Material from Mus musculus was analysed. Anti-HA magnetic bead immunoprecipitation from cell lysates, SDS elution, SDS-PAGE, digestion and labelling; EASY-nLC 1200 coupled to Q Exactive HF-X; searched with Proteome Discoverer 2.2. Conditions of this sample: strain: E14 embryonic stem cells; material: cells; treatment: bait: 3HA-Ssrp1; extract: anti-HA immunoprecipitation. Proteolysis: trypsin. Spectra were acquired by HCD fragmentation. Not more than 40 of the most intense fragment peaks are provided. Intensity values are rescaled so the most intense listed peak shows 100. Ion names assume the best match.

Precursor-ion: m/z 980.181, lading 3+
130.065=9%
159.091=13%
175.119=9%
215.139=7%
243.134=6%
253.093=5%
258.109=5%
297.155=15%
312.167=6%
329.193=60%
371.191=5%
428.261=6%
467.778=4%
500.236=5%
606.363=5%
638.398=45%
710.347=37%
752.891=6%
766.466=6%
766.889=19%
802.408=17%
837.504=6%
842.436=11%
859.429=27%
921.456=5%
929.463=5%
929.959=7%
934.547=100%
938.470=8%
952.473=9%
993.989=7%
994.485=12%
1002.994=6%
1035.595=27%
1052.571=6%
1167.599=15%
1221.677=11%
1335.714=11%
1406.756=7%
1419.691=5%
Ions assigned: 175.12 y1, 329.19 y3, 428.26 y4, 638.40 y6, 934.55 y9, 467.78 y9^2, 1035.60 y10, 1221.68 y11, 1335.71 y12, 1406.76 y13, 243.13 b2, 371.19 b3, 500.24 b4, 842.44 b7, 1052.57 b9, 1167.60 b10, 1419.69 b12, 710.35 b12^2, 766.89 b13^2, 802.41 b14^2, 859.43 b15^2, 952.47 b16^2, 1002.99 b17^2, 312.17 y3-17, 993.99 b17-18^2, 994.49 b17-17^2, 215.14 a2, 253.09 DH internal, 258.11 EQ internal, 297.16 PAQ internal, 606.36 PAQPLV internal, 159.09 Imm-W
Best candidate: LEQEVSRPIDHDLANWTPAQPLVPGR
Conf.: almost certain, 99%
Mods: none | Elemental formula: C130H204N38O40 | Bond coverage: 16 of 25 | Protein: Breast cancer anti-estrogen resistance protein 1 (Bcar1, Q61140) | Position in protein: 711-736 | Stretches of unproven order: L1-E2, V5-R7, P8-I9, H11-D12, P18-Q20, P21-L22, P24-G25